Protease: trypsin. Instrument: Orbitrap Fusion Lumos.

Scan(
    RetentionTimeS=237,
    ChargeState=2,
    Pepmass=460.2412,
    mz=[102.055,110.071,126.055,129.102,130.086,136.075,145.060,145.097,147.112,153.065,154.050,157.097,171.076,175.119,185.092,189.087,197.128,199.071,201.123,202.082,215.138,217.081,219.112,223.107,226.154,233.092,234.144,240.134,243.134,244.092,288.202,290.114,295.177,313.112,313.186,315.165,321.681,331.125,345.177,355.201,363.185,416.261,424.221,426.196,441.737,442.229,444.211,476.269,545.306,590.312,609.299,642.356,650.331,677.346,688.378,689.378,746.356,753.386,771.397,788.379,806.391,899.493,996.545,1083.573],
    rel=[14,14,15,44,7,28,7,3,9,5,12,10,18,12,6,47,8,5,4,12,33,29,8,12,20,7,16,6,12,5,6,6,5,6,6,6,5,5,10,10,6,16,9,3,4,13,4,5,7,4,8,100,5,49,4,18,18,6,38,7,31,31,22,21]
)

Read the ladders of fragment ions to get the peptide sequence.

Given a precursor m/z of 460.2412 and a charge of 2+, the neutral mass equals 918.468 Da.

We read the y series from the C-terminus, starting from water plus a proton (19.018):
y1 147.112: +128.094 = K
y2 234.144: +87.032 = S
y3 363.185: +129.041 = E
y4 476.269: +113.084 = L/I
y5 590.312: +114.043 = N
y6 677.346: +87.034 = S
y7 806.391: +129.045 = E
Whole peptide (MH+) minus the last y ion: 113.08 = L/I

b series from the N-terminal end, starting value H+ (1.007):
b2 243.134: +242.127 = a gap that fits E + L/I, or K + N (order open)
b4 444.211: +201.077 = a gap that fits N + S (order open)

The assignment is IESNLESK, and calculation gives its mass as 918.466 Da. Telling L from I takes more than these masses.

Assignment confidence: 99%
Assigned peaks:
immonium E: 102.055
y1-H2O: 129.102
y1-NH3: 130.086
y1: 147.112
a2: 215.138
y2: 234.144
b2: 243.134
internal-ESN-H2O: 313.112
internal-SNL: 315.165
internal-ESN: 331.125
y3-H2O: 345.177
y3: 363.185
b4-H2O: 426.196
b4: 444.211
y4: 476.269
y5: 590.312
y6: 677.346
y7-H2O: 788.379
y7: 806.391